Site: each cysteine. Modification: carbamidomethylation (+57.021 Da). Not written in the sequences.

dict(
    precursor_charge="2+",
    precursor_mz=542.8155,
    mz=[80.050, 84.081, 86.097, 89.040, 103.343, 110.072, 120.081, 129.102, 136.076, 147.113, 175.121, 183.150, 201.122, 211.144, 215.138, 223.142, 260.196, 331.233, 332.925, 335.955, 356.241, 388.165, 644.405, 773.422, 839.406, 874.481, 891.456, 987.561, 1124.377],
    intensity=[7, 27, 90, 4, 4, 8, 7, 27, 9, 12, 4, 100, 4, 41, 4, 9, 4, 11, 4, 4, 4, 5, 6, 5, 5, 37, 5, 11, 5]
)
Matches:
  PLTEAIEALK (99%)
Mods: none
Mass error: -1.0 ppm
Explained intensity: 80%
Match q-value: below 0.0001
Species: Nitrososphaera viennensis
Measured neutral mass: 1083.616 Da
Fragment ions: y1 at 147.11; y2 at 260.20; y3 at 331.23; y6 at 644.41; y8 at 874.48; y9 at 987.56; b2 at 211.14; y1-H2O at 129.10; a2 at 183.15; LT internal at 215.14; K-NH3 immonium at 84.08; L/I immonium at 86.10

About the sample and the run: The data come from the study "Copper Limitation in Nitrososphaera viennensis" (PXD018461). Sampled organism(s): Nitrososphaera viennensis EN76. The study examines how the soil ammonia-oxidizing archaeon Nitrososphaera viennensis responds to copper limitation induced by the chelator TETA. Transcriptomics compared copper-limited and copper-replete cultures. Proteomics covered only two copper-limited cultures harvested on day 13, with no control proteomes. Sample details: strain: EN76; material: cells; treatment: copper limitation (TETA chelator); time: 13 days; extract: TRIzol protein extract. Protein cleavage by trypsin. Instrument for these spectra: Q Exactive Plus. Peaks come from MaxQuant's processed lists, in which most multiply charged fragments are given as 1+.